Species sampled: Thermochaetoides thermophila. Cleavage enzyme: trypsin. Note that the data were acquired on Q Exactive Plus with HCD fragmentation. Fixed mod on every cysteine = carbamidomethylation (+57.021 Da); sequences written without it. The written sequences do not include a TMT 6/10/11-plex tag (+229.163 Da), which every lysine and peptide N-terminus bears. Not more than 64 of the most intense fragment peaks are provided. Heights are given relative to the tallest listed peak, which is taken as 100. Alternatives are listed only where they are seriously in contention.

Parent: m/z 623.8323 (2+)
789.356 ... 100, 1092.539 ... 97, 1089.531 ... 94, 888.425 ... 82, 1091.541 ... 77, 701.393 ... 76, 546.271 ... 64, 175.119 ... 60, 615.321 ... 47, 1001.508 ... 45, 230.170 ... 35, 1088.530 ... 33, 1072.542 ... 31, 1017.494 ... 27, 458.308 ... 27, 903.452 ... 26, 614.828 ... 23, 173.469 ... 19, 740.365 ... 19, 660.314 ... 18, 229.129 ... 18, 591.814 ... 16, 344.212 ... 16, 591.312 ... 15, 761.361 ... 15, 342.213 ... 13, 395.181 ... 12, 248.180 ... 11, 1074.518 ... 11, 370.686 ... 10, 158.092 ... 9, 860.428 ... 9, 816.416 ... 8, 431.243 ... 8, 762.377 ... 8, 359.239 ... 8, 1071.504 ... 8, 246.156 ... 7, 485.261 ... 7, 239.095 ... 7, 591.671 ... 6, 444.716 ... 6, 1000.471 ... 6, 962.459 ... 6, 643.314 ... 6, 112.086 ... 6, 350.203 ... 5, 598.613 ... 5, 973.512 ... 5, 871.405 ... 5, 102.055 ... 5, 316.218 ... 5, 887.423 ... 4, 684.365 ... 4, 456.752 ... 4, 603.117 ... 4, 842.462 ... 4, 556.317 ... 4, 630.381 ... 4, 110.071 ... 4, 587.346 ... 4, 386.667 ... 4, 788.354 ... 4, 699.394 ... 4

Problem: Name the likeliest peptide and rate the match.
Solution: NSDNEVLAR
Match probability: 99%

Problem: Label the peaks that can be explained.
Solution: 175.12: y1, 246.16: y2, 359.24: y3, 458.31: y4, 587.35: y5, 701.39: y6, 816.42: y7, 903.45: y8, 344.21: b1, 431.24: b2, 546.27: b3, 660.31: b4, 789.36: b5, 888.43: b6, 1001.51: b7, 1072.54: b8, 158.09: y1-NH3, 229.13: y2-NH3, 342.21: y3-NH3, 684.37: y6-NH3, 871.41: b6-NH3, 316.22: a1, 761.36: a5, 860.43: a6, 973.51: a7, 614.83: prec-H2O^2, 615.32: prec-NH3^2, 102.06: imm(E), 112.09: imm(R-NH3), 230.17: tag ion

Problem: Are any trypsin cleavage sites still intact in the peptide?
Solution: None.

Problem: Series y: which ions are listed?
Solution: y1, y2, y3, y4, y5, y6, y7 and y8.

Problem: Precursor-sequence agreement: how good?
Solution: Error -1.3 ppm vs. calculated m/z 623.8331.